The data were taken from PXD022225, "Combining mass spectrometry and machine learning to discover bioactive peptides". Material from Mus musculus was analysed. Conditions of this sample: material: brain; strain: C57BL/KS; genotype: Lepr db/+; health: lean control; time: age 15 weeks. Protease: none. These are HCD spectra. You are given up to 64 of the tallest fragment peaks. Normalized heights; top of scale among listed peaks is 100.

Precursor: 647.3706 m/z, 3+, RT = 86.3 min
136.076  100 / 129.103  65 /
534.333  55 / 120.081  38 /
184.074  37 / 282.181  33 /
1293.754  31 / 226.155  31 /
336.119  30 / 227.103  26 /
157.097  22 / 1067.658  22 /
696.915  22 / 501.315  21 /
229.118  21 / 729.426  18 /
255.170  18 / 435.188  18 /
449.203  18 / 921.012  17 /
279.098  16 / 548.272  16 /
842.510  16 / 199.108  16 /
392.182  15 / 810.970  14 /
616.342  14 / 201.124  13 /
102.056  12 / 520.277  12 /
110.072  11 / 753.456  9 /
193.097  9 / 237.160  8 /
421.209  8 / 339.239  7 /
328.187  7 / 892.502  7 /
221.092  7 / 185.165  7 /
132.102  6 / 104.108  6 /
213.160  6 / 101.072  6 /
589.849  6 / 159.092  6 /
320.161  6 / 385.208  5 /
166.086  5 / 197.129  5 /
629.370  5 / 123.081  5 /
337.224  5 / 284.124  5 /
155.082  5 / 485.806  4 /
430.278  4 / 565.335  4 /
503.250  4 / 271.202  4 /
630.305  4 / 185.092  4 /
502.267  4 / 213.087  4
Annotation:
  430.278 y4
  501.315 y5 +A
  616.342 y6 +D
  729.426 y7 +I
  842.510 y8 +I
  485.806 y9++ +K
  1067.658 y10 +P
  534.333 y10++
  1293.754 y12 +PE
  696.915 y13++ +V
  753.456 y14++ +L
  810.970 y15++ +D
  892.502 y16++ +Y
  921.012 y17++ +G
  157.097 b2 +VG
  320.161 b3 +Y
  435.188 b4 +D
  548.272 b5 +L
  589.849 y11-H2O++
  129.103 a2
  520.277 a5
  185.165 internal LV-CO
  193.097 internal GY-CO
  197.129 internal VP
  199.108 internal PE-CO
  201.124 internal DL-CO
  213.160 internal LV
  221.092 internal GY
  226.155 internal PK
  227.103 internal PE
  229.118 internal DL
  279.098 internal YD
  328.187 internal DLV
  336.119 internal GYD
  339.239 internal PKI
  392.182 internal YDL
  449.203 internal GYDL
  565.335 internal PEPKI
  102.056 imm. E
  136.076 imm. Y
Matches:
1. VGYDLVPEPKIIDAALRA, 99%
PTMs: none | Error: +6.2 ppm | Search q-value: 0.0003 | Taxon: Mus musculus